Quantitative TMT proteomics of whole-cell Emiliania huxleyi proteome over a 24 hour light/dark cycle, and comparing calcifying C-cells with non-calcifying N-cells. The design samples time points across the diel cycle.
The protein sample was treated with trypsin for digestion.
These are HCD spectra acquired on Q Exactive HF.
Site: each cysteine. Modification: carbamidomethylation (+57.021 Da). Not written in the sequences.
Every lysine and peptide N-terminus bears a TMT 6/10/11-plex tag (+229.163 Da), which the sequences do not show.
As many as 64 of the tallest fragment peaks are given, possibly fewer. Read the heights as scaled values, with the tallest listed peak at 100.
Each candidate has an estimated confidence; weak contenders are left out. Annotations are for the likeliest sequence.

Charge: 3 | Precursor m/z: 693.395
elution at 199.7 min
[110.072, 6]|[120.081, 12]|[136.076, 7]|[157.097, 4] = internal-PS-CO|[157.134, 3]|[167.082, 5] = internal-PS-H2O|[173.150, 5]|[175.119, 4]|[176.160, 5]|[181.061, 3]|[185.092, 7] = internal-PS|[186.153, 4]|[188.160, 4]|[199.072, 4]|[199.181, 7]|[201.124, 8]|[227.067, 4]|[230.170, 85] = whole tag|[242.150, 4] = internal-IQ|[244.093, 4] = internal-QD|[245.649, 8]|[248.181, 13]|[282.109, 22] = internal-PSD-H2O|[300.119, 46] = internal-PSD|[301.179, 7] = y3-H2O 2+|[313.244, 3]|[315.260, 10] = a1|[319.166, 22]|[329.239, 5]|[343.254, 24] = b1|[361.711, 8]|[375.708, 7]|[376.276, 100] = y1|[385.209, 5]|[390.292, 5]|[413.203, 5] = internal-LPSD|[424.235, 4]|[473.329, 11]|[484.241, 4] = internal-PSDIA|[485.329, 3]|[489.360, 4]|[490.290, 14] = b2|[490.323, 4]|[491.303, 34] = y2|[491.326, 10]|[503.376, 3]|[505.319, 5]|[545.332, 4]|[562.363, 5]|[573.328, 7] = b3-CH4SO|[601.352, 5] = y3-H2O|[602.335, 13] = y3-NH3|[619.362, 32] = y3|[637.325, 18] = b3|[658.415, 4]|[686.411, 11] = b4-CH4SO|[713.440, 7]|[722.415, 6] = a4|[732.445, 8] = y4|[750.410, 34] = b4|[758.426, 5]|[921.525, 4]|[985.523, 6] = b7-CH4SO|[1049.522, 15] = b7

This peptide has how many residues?
14 residues in total.

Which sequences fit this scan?
LM[Oxidation]M[Oxidation]LPSDIALIQDK (firm)

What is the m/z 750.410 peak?
The m/z 750.410 peak is b4, meaning the first 4 residues (LMML), charge 1+.